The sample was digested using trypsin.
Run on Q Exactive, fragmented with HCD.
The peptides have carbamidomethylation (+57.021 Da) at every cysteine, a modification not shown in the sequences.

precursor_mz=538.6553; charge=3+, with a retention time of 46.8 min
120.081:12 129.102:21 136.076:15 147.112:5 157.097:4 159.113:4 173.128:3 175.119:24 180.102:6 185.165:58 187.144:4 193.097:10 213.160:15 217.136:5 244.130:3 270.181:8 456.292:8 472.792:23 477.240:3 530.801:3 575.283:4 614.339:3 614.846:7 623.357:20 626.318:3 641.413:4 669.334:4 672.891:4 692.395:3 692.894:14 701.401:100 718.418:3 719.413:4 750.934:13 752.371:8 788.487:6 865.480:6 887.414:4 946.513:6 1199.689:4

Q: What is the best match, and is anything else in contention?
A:
* LVGVSVDRFGKPALR: 99%

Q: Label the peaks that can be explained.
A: y1 (175.119), y4 (456.292), y6 (641.413), y8^2 (472.792), y11^2 (623.357), y12^2 (672.891), y13^2 (701.401), y14^2 (750.934), b2 (213.160), b3 (270.181), y11-17^2 (614.846), y13-18^2 (692.395), y13-17^2 (692.894), a2 (185.165), VG-28 internal (129.102), VG internal (157.097), GVS internal (244.130), immonium F (120.081)

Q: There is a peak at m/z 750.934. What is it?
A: The identity of the m/z 750.934 peak is y14^2: the last 14 residues (VGVSVDRFGKPALR), charge 2+.

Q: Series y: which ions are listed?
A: y1, y4, y6, y8, y11, y12, y13 and y14.

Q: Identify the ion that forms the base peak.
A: m/z: 701.401 | Ion: y13^2 | Description: the last 13 residues (GVSVDRFGKPALR), charge 2+

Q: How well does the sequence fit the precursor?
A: The theoretical m/z is 538.6544, which gives an error of +1.7 ppm.